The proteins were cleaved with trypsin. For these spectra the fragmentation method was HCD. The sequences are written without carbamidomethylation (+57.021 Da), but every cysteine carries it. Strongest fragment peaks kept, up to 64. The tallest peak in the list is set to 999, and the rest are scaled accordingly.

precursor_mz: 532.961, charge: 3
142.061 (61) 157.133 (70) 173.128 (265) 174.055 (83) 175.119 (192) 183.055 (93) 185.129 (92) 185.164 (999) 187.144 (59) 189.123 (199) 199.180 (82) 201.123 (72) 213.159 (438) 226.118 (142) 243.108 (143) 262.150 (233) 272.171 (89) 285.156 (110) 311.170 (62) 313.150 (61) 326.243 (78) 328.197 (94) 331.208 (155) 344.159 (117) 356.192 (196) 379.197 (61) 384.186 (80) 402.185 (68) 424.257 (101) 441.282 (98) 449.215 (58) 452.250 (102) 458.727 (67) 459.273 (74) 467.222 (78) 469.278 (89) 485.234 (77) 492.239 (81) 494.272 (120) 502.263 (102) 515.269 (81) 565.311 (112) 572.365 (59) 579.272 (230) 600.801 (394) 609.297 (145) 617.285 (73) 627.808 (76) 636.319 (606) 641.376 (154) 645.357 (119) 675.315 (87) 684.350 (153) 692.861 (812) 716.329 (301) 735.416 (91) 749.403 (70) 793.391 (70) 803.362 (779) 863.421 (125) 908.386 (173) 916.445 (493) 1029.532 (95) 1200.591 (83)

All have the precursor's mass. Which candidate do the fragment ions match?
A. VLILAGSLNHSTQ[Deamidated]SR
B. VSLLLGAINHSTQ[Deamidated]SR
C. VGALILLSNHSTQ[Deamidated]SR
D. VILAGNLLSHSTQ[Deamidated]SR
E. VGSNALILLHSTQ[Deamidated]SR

Answer: D

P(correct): 99%
Ion assignments: 175.119: y1 +R; 262.150: y2 +S; 492.239: y4 +TQ[Deamidated]; 579.272: y5 +S; 716.329: y6 +H; 803.362: y7 +S; 402.185: y7^2; 916.445: y8 +L; 458.727: y8^2; 1029.532: y9 +L; 515.269: y9^2; 1200.591: y11 +GN; 600.801: y11^2; 636.319: y12^2 +A; 692.861: y13^2 +L; 749.403: y14^2 +I; 213.159: b2 +VI; 326.243: b3 +L; 627.808: y12-NH3^2; 684.350: y13-NH3^2; 185.164: a2; 157.133: internal LA-CO; 173.128: internal LS-CO; 185.129: internal LA; 201.123: internal LS; 243.108: internal AGN; 285.156: internal GNL; 356.192: internal LAGN